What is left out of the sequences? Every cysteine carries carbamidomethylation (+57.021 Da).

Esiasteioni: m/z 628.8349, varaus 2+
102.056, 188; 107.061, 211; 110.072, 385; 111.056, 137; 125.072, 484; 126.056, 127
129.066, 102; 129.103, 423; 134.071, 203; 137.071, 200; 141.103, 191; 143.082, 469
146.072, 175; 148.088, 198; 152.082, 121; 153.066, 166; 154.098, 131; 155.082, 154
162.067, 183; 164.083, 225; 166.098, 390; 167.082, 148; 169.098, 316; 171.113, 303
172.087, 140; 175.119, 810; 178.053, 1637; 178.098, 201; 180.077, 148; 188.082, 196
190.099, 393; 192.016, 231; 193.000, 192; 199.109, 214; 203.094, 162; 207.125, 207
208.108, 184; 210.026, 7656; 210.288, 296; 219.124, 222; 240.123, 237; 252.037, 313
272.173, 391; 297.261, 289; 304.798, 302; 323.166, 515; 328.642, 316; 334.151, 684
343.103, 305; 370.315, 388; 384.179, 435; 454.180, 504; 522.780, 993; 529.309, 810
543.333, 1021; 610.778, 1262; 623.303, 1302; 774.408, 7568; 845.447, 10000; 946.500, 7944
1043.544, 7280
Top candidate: AAAPTAGSTGTVPR, firm, 99%
Modifications: none | Chemical formula: C52H89N17O19 | Theoretical neutral mass: 1255.6521 Da | Precursor error: +2.5 ppm | Share of listed intensity explained: 60% | Cleavages seen: 8 of 13 | Source protein: non-specific serine/threonine protein kinase (CHLRE_09g412750v5, A0A2K3DFR1) | Organism: Chlamydomonas reinhardtii | Observed mass: 1255.655 Da | Residues whose order the peaks leave open: G7-T9, G10-V12
Annotated peaks: 125.07 b2-H2O+, 129.07 int AG, 141.10 int AP-CO, 143.08 b2+, 169.10 int AP, 171.11 int PT-CO, 175.12 y1+, 199.11 int PT, 272.17 y2+, 529.31 y5+, 774.41 y8+, 845.45 y9+, 946.50 y10+, 1043.54 y11+

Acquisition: In terms of species, the sample is from Chlamydomonas reinhardtii. Conditions of this sample: material: isolated lipid droplets; treatment: nitrogen starvation; genotype: abhd1-2 knockout. Protein cleavage by trypsin. The data come from Q Exactive HF.